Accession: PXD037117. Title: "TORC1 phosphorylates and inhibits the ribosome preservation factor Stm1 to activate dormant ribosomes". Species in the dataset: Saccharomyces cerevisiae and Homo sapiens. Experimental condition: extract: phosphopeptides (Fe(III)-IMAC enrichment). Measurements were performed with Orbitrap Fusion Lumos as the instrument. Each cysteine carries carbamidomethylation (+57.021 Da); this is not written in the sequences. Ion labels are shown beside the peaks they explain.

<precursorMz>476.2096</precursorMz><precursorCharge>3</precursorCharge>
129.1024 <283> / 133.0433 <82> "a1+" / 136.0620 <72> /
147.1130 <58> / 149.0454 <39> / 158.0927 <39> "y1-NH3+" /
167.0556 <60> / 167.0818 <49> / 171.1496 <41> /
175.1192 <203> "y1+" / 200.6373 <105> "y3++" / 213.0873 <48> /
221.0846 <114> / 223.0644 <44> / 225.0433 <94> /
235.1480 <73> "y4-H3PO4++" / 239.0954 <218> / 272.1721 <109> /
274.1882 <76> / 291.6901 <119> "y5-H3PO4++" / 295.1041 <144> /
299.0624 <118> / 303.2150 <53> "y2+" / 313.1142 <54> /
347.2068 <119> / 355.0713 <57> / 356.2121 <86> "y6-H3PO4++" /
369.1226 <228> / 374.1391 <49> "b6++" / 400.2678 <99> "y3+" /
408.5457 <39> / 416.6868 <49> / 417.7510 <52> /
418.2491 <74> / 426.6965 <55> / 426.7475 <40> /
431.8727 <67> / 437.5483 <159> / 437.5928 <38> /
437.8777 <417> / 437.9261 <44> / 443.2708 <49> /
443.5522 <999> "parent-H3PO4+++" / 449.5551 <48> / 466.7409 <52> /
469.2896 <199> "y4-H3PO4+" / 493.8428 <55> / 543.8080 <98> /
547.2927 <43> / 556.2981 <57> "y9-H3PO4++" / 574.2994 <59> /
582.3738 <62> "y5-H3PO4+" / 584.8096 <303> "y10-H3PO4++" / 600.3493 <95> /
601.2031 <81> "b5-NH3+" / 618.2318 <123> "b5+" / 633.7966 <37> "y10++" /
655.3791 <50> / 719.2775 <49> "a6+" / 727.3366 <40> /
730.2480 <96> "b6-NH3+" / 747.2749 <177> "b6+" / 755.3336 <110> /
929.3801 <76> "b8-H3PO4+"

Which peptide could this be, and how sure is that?
* CGERDELS[Phospho]PKR, 0.99

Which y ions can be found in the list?
y1, y2, y3 and y10.

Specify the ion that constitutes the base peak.
At m/z 443.5522: parent-H3PO4+++, corresponding to the whole peptide after loss of phosphoric acid.

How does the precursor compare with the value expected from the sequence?
Calc. m/z 476.2097, error -0.1 ppm.